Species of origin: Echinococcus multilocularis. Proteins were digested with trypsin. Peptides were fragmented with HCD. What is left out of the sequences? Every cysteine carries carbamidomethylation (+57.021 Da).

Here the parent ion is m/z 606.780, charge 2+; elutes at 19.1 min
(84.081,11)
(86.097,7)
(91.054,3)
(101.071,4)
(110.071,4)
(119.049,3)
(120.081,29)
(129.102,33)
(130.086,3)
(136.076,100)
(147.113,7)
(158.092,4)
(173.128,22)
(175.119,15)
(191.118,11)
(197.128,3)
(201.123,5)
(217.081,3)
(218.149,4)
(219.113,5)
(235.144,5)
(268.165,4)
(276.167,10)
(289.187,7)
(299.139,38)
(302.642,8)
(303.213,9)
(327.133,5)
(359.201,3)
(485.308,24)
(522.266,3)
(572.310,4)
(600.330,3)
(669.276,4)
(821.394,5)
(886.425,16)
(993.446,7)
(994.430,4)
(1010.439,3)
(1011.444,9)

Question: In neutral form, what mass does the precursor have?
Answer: Subtract 1.00728 from the m/z and multiply the result by 2: 1211.545 Da.

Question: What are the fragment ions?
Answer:
147.113: y1 +K
218.149: y2 +A
289.187: y3 +A
485.308: y5 +PV
600.330: y6 +D
886.425: y9 +GND
327.133: b2 +YY
129.102: y1-18
130.086: y1-17
201.123: y2-17
299.139: a2
197.128: PV internal
268.165: PVA internal
84.081: immonium K-17
136.076: immonium Y

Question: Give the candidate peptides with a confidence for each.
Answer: YYGNDDPVAAK
Match probability: 99%
Other possibilities: none found